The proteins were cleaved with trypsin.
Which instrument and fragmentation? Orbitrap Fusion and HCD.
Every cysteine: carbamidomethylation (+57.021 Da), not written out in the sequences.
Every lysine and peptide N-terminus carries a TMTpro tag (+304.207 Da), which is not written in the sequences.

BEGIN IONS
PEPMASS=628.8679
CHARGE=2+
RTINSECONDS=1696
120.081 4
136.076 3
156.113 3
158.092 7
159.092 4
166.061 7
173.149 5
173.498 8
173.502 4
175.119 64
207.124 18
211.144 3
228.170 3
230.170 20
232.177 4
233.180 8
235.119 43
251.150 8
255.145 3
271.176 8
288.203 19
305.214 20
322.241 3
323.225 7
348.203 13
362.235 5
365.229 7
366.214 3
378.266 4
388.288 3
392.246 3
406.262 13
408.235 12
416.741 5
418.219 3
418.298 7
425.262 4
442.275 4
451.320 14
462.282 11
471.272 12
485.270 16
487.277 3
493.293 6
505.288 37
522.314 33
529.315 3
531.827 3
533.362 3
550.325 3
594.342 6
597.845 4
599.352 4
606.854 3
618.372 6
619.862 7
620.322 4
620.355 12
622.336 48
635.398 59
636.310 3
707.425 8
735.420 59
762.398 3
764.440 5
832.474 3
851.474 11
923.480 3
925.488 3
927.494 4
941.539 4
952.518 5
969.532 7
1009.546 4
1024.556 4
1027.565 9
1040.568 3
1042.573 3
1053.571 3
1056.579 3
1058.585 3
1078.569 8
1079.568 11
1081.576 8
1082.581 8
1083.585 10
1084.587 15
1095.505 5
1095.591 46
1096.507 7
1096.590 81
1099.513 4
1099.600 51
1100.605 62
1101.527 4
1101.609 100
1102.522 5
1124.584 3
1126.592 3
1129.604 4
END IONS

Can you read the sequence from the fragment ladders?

Precursor m/z 628.8679 at 2+ works out to 1255.721 Da neutral mass.

y series, read from the C-terminus, starting from water plus a proton (19.018):
y1 175.119: +156.101 = R
y2 288.203: +113.084 = L/I
y3 425.262: +137.059 = H
y4 522.314: +97.052 = P
y5 635.398: +113.084 = L/I
y6 764.440: +129.042 = E
y7 851.474: +87.034 = S
Remaining mass between the last y ion and MH+: 405.25 = T with the terminal +304.21

Take a proton (1.007) as the start and read the b series from the N-terminus:
b1 406.262: +405.255 = T with the terminal +304.21
b2 493.293: +87.031 = S
b3 622.336: +129.043 = E
b4 735.420: +113.084 = L/I
b5 832.474: +97.054 = P
b6 969.532: +137.058 = H
End of the b ladder to MH+ - H2O: 269.19 = a gap that could be L/I + R

The peptide matched here is TSELPHLR; its mass is calculated as 1255.721 Da. These steps cannot tell L from I.

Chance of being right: 0.99
Fragment matches:
y1: 175.119
y2: 288.203
y3: 425.262
y4: 522.314
y5: 635.398
y6: 764.440
y7: 851.474
b1: 406.262
b2: 493.293
b3: 622.336
b4: 735.420
b5: 832.474
b6: 969.532
b6++: 485.270
y1-NH3: 158.092
y2-NH3: 271.176
y3-NH3: 408.235
y4-NH3: 505.288
y5-NH3: 618.372
a1: 378.266
a3: 594.342
a4: 707.425
a6: 941.539
precursor-H2O++: 619.862
precursor-NH3++: 620.355
internal-LPH: 348.203
tag ion: 305.214